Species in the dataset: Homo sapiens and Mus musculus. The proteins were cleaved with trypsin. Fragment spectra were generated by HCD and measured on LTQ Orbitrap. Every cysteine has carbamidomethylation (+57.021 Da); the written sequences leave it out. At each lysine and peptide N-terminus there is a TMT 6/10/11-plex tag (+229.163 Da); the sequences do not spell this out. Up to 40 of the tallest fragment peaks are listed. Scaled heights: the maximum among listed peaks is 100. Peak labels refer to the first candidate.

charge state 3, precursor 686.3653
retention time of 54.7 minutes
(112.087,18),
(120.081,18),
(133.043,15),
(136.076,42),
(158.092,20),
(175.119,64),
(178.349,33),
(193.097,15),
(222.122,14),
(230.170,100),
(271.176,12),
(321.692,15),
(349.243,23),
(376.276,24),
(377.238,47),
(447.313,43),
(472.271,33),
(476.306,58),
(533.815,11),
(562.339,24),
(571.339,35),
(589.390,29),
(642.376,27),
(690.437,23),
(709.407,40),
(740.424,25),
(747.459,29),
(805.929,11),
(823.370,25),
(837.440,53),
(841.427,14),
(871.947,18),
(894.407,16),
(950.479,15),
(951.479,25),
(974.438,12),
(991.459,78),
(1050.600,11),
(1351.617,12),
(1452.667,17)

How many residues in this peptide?
Length: 17 residues.

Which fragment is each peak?
112.087 immonium R-NH3, 120.081 immonium F, 133.043 immonium C(cam), 136.076 immonium Y, 158.092 y1-NH3, 175.119 y1, 230.170 tag ion, 271.176 y2-NH3, 349.243 a1, 377.238 b1, 476.306 b2, 533.815 b7++, 589.390 b3, 690.437 b4, 747.459 b5, 823.370 y8, 894.407 y9, 974.438 y10-NH3, 991.459 y10

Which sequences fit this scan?
FVLTGYRPASSGSGCLR
Assignment confidence: high, 99%

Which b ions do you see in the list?
b1, b2, b3, b4, b5 and b7.

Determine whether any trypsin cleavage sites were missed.
Missed cleavages: none.